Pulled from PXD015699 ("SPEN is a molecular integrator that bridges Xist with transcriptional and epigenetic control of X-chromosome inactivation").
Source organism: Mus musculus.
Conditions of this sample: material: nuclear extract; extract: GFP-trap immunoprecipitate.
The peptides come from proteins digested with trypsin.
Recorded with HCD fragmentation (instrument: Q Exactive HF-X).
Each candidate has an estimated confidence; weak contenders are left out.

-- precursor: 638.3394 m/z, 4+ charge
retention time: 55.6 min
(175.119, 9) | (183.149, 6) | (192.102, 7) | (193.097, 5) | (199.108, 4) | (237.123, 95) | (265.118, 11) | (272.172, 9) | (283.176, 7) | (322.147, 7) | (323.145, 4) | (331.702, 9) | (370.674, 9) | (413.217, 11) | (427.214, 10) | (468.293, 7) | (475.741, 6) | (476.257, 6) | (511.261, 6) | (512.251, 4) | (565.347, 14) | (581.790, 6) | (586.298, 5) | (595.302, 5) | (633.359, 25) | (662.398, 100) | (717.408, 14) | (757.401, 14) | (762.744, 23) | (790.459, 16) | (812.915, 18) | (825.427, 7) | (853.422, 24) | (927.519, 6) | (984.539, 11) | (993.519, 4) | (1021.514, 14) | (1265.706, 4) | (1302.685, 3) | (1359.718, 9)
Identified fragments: y(1) 175.119; y(2) 272.172; y(4) 468.293; y(5) 565.347; y(5)^2 283.176; y(6) 662.398; y(6)^2 331.702; y(7) 790.459; y(8) 927.519; y(9) 984.539; y(12) 1265.706; y(12)^2 633.359; y(14)^2 717.408; y(21)^3 762.744; b(2) 265.118; a(2) 237.123; int GHQ 323.145
Possible sequences:
  TYPEERMPLPAPALGHQPPPVPR (confidence 0.99)
PTMs: none; Formula: C116H180N32O31S; Calculated mass: 2549.3213 Da; Precursor error: +2.8 ppm; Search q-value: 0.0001; From protein: YLP motif-containing protein 1 (Ylpm1, Q9R0I7); Species: Mus musculus; Observed mass: 2549.328 Da